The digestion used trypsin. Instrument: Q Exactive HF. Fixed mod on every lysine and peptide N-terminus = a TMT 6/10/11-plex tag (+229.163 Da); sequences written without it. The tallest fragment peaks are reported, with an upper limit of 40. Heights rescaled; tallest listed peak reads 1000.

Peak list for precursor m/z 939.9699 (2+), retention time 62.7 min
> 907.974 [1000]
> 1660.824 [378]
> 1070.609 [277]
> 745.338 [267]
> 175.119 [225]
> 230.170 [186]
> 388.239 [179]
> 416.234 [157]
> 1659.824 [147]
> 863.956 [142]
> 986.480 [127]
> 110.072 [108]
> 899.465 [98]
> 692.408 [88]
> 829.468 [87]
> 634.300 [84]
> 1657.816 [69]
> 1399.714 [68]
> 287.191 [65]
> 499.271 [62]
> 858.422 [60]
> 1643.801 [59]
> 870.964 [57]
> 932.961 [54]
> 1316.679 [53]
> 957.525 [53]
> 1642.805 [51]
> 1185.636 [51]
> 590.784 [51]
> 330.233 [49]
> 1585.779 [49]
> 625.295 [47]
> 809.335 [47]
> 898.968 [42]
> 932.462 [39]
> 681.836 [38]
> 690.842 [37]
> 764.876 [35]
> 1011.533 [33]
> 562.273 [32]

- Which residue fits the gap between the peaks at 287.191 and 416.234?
  Peak-to-peak difference 129.043; matches glutamate (E), residue mass 129.043.

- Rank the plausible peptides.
  GEM[Oxidation]MDLQHGSLFLR
Posterior probability: 90%
Could also be: GEMM[Oxidation]DLQHGSLFLR - 5%
Localization is not certain.

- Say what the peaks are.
  m/z 110.07: imm H
m/z 175.12: y1
m/z 230.17: tag ion
m/z 287.19: b1
m/z 388.24: a2
m/z 416.23: b2
m/z 499.27: b3-CH4SO
m/z 692.41: y6
m/z 745.34: b5-CH4SO
m/z 809.34: b5
m/z 829.47: y7
m/z 858.42: b6-CH4SO
m/z 907.97: precursor-CH4SO 2+
m/z 957.53: y8
m/z 986.48: b7-CH4SO
m/z 1070.61: y9
m/z 1185.64: y10
m/z 1316.68: y11
m/z 1399.71: y12-CH4SO

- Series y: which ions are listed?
  y1, y6, y7, y8, y9, y10 and y11.